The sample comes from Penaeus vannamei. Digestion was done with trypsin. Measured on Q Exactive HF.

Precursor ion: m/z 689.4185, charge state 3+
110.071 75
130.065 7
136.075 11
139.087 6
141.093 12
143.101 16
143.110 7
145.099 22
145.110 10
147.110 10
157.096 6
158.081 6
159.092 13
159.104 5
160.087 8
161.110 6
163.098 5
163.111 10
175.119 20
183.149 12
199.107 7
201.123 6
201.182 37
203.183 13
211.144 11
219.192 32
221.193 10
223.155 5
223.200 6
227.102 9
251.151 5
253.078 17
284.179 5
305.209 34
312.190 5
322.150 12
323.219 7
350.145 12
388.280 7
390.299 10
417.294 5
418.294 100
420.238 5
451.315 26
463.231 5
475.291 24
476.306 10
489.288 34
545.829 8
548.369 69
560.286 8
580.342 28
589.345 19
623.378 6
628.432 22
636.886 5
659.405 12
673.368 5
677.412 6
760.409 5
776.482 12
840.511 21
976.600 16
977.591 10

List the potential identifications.
  (itraq8)-IPLPDHISIVEPK(itraq8)	very strong, 99%

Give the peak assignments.
ion	m/z
immonium H	110.071
internal PL-CO	183.149
internal EP-CO	199.107
internal IS	201.123
internal PL	211.144
internal HI-CO	223.155
internal EP	227.102
internal HI	251.151
internal PDH	350.145
a1	390.299
b1	418.294
y1	451.315
internal LPDH	463.231
b6 2+	489.288
b7 2+	545.829
y2	548.369
b8-H2O 2+	580.342
b8 2+	589.345
b3	628.432
b9-H2O 2+	636.886
y3-H2O	659.405
internal PLPDHI	673.368
y3	677.412
y4	776.482
b5	840.511
y6	976.600

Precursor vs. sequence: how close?
Theoretical m/z 689.4205; mass error -2.9 ppm.

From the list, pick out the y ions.
y1, y2, y3, y4 and y6.